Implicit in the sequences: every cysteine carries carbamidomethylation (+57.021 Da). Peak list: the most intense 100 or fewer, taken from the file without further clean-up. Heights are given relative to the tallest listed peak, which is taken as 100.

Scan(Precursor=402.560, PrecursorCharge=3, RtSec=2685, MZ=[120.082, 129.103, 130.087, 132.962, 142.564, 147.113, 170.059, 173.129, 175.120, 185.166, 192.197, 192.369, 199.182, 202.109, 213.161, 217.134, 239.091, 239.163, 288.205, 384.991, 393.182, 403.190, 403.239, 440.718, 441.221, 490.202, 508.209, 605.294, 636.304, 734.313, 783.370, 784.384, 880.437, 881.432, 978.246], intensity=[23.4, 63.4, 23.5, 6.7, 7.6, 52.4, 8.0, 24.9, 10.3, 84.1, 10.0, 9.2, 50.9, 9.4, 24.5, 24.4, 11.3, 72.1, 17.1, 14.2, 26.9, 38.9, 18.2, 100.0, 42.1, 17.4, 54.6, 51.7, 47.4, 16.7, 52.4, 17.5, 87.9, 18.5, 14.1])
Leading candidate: VLIPFKDMDK (prob. 0.99)
Mods: none
Molecular formula: C56H92N12O15S
Monoisotopic mass: 1204.6526 Da
Matched intensity: 53%
Bonds covered: 7 of 9
Measured neutral mass: 1204.658 Da
Order taken from the database: V1-L2, M8-D9
Peaks accounted for: 120.082 is Imm-F | 129.103 is y1-H2O | 130.087 is y1-NH3 | 147.113 is y1 | 185.166 is a2 | 213.161 is b2 | 393.182 is y3 | 440.718 is y7^2+ | 441.221 is y7^2+ iso1 | 490.202 is y4-H2O | 508.209 is y4 | 636.304 is y5 | 783.370 is y6

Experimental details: The sample was sourced from Homo sapiens. Method used for fragmentation: HCD.